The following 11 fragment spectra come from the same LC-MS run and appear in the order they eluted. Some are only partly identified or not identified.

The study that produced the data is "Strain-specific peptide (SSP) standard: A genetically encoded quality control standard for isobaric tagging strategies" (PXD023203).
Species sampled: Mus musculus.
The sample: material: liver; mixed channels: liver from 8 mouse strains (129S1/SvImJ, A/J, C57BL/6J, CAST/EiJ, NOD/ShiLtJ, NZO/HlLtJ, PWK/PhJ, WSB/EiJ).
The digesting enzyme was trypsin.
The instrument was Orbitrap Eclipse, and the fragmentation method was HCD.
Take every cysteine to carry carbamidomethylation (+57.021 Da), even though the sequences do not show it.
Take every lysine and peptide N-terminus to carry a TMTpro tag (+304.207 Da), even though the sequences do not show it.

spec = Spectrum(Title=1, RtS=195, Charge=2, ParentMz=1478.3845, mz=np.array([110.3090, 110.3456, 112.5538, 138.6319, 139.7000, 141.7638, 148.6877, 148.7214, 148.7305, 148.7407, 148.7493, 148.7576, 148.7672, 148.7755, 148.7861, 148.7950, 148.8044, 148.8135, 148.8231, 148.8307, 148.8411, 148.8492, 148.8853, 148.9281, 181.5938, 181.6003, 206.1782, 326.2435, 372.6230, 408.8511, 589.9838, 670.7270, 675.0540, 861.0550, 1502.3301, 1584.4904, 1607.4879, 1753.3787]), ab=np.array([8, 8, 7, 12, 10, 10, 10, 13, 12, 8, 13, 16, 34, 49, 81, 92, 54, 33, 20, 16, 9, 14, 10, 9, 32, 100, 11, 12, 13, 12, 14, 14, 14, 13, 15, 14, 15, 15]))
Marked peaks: none
Peptide call: no peptide assigned

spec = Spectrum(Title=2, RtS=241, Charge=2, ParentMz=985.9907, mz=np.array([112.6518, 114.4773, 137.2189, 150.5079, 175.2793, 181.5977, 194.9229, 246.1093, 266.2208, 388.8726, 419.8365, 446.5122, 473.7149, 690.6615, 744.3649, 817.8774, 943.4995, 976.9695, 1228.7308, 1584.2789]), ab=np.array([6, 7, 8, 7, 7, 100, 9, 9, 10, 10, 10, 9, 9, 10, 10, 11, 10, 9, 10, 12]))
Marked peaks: none
Peptide call: unidentified

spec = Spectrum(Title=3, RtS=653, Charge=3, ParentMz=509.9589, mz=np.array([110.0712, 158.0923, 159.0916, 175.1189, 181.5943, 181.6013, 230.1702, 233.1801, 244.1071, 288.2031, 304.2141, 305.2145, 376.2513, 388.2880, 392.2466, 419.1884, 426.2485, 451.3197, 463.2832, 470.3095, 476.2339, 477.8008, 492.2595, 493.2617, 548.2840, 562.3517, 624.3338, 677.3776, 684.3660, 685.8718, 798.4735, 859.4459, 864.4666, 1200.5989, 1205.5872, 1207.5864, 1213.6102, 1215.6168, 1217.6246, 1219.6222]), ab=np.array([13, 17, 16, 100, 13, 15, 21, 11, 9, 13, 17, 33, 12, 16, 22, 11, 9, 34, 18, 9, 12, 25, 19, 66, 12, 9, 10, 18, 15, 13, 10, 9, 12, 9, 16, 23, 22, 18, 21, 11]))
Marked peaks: 451.3197 = y1+, 304.2141 = y2++, 426.2485 = y4++, 392.2466 = b1+, 463.2832 = b2+, 562.3517 = b3+, 677.3776 = b4+, 305.2145 = cleaved tag
Peptide call: SAVDEDRK
Confidence: 90%
Alternatives: none
Formula: C52[13C]14H112N14[15N]4O22 | Order taken from the database: E5-D6

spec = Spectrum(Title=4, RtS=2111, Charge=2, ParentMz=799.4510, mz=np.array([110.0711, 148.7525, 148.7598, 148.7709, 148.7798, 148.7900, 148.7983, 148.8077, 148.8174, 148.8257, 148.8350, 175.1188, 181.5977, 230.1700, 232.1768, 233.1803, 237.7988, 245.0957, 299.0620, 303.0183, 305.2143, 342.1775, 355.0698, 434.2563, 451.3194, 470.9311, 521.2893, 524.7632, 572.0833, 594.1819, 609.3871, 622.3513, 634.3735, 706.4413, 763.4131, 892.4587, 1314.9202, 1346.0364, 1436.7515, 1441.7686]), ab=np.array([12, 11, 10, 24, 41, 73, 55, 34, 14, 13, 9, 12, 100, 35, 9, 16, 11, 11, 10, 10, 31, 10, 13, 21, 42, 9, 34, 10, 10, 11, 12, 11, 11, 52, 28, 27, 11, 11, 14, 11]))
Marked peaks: 451.3194 = y1+, 609.3871 = y3+, 706.4413 = y4+, 434.2563 = b1+, 521.2893 = b2+, 634.3735 = b3+, 763.4131 = b4+, 892.4587 = b5+, 305.2143 = cleaved tag
Peptide call: ESIEEPSAK
Confidence: 95%
Alternatives: none
Formula: C57[13C]14H118N12[15N]4O24 | Order taken from the database: S7-A8

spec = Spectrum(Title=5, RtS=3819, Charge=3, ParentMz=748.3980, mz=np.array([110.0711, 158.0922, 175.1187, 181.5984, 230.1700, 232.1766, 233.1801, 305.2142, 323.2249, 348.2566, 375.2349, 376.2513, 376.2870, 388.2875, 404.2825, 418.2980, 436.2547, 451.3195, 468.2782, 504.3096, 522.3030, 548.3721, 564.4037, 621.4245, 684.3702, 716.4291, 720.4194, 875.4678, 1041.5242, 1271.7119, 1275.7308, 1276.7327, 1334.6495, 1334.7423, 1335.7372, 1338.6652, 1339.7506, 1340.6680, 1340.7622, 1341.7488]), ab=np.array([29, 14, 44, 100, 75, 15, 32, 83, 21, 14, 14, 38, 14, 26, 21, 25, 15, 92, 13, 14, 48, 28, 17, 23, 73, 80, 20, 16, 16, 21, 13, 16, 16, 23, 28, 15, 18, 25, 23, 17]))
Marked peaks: 451.3195 = y1+, 720.4194 = y4+, 376.2513 = b1+, 348.2566 = a1+, 305.2142 = cleaved tag
Peptide call: ACALSIAESCRPGDK
Confidence: 55%
Alternatives: none

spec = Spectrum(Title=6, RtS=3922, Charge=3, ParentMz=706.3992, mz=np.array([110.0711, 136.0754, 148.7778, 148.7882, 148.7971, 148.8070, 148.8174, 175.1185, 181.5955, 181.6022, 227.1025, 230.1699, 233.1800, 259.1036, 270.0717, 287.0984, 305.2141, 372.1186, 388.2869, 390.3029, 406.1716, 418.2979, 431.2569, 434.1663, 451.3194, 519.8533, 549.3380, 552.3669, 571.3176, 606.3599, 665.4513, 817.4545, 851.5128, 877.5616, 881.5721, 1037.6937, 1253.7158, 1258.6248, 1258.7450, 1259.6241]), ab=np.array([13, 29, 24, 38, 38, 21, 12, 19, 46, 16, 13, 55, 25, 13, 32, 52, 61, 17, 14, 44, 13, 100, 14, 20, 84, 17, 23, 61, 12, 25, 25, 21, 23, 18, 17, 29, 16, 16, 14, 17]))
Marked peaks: none
Peptide call: no peptide assigned

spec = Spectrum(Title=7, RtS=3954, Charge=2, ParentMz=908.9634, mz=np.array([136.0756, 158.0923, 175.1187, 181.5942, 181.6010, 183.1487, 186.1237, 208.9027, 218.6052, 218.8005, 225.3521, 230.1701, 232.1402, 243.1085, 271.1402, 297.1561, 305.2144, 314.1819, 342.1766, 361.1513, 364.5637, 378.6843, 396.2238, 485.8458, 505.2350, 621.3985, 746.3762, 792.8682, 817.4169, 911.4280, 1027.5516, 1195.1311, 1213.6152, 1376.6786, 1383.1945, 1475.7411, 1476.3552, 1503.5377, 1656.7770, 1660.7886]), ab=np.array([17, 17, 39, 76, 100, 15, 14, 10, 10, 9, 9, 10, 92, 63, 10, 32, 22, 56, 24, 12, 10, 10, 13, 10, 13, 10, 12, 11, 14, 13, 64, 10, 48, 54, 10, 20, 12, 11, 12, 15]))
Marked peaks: none
Peptide call: not identified

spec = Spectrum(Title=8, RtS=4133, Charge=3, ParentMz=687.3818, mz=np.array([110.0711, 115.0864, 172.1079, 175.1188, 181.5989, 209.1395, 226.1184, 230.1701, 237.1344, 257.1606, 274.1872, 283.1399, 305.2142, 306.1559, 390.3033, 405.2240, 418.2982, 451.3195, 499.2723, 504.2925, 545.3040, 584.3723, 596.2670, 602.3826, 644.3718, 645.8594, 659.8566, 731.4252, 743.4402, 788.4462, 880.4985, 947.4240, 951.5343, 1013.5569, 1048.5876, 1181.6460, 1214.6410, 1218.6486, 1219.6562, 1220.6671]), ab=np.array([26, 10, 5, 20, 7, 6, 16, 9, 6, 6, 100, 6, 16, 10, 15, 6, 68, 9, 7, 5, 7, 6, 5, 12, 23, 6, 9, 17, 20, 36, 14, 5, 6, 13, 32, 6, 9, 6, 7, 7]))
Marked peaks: none
Peptide call: no reliable match

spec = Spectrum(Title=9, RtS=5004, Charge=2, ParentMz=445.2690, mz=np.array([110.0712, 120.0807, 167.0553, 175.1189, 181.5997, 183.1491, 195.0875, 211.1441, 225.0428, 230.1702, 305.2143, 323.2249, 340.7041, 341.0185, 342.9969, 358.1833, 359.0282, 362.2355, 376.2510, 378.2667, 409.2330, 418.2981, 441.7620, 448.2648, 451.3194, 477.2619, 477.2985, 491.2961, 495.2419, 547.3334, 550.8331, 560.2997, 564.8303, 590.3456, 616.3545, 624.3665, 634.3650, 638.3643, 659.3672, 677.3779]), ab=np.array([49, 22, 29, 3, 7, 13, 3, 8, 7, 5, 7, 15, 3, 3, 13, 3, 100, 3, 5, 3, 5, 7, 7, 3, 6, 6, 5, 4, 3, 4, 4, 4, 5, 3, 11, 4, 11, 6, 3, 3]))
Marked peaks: none
Peptide call: unassigned

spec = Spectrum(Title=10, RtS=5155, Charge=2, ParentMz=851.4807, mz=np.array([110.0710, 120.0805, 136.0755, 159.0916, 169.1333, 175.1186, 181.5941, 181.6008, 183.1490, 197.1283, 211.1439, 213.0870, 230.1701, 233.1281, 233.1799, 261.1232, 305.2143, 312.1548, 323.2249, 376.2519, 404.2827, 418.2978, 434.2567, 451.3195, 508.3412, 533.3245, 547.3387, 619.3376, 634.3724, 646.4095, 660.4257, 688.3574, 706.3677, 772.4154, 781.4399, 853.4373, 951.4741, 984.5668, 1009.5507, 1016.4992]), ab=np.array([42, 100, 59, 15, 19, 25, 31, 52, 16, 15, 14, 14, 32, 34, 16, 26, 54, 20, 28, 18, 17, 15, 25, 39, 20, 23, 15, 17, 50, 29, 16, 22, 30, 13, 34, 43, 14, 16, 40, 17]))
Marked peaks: none
Peptide call: none found

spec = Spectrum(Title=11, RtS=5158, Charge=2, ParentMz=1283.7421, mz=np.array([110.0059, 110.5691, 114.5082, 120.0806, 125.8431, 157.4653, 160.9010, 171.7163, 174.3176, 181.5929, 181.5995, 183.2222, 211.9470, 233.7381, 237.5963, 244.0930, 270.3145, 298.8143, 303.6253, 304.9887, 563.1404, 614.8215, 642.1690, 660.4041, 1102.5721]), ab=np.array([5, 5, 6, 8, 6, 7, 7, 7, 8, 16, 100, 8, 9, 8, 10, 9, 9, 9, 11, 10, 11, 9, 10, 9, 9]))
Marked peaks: none
Peptide call: unidentified